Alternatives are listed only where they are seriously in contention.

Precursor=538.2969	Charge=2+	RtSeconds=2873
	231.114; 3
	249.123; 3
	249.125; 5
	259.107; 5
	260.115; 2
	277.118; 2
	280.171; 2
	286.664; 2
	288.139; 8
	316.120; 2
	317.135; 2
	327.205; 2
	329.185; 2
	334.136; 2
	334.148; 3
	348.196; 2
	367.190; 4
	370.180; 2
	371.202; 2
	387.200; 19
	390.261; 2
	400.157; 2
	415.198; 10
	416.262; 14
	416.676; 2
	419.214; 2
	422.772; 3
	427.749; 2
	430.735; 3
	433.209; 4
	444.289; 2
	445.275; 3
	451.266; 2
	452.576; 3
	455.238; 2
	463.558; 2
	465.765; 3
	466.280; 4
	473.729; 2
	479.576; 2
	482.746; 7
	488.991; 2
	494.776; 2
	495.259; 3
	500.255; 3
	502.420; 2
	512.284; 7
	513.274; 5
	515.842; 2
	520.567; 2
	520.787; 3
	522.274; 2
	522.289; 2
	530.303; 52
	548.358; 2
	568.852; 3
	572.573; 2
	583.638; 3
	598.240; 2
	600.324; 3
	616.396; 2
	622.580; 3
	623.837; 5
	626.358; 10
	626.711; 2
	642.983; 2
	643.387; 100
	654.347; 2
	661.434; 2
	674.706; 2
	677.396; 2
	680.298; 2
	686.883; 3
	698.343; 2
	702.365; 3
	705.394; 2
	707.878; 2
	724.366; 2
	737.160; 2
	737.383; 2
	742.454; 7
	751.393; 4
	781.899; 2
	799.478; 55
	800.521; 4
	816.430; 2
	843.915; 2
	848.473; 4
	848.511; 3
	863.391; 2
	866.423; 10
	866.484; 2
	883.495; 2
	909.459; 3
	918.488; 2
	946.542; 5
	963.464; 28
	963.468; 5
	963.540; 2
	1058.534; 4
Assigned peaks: y4 416.262, y5 +N 530.303, y6 +L 643.387, y7 +V 742.454, y8 +G 799.478, y9 +F 946.542, b2 +EF 277.118, b3 +G 334.136, b4 +V 433.209, y5-NH3 513.274, y6-NH3 626.358, b2-H2O 259.107, b4-H2O 415.198, a2 249.123, internal VLN 327.205
Call: EFGVLNGLAR (99%)
PTMs: none; Chemical formula: C48H78N14O14; Theoretical neutral mass: 1074.5822 Da; Matched intensity: 51%; Bonds covered: 6 of 9; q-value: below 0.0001; Neutral mass: 1074.579 Da; Residues whose order the peaks leave open: G7-R10

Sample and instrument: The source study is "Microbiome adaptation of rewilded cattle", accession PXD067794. Organism: Bos taurus. Digested with trypsin. Tandem mass spectra were obtained on timsTOF Pro.